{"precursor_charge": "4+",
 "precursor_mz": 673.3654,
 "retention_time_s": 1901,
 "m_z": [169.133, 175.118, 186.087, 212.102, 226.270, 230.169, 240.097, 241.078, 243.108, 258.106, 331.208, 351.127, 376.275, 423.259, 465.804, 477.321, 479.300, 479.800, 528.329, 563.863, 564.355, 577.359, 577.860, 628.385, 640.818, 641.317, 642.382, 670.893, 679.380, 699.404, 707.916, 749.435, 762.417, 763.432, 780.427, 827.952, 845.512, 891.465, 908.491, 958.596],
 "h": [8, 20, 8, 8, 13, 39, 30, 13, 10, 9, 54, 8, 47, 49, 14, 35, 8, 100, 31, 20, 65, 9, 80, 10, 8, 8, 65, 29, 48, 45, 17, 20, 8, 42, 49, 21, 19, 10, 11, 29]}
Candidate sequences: {"(tmt)-EK(tmt)EIPVEGGQEQQTDSTK(tmt)": "98%"}
PTMs: a TMT 6/10/11-plex tag on the N-terminus, a TMT 6/10/11-plex tag on K2 and a TMT 6/10/11-plex tag on K18; Chemical formula: C106[13C]12H195N26[15N]3O41; Calculated mass: 2689.4379 Da; Precursor error: -2.0 ppm; Cleavages seen: 15 of 17; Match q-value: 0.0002; Taxon: Homo sapiens; Stretches of unproven order: E1-E3
Annotated peaks: 479.800: b_4^2, 577.860: b_6^2, 564.355: y_3, 642.382: b_7^2, 423.259: b_3^2, 780.427: y_5, 679.380: y_4, 376.275: y_1, 699.404: b_9^2, 763.432: b_10^2, 230.169: intact tag, 477.321: y_2, 528.329: b_5^2, 240.097: internal QE-18, 670.893: b_8^2, 958.596: b_4, 827.952: b_11^2, 845.512: b_3, 908.491: y_6, 891.465: y_6-17, 243.108: internal GGQ, 258.106: internal QE, 762.417: y_5-18, 186.087: internal GQ

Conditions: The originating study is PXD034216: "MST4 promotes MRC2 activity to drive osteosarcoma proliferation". Sample source (organism): Homo sapiens. Proteins were proteolysed with trypsin. The peptide ions were fragmented by HCD; the mass spectrometer was Orbitrap Fusion.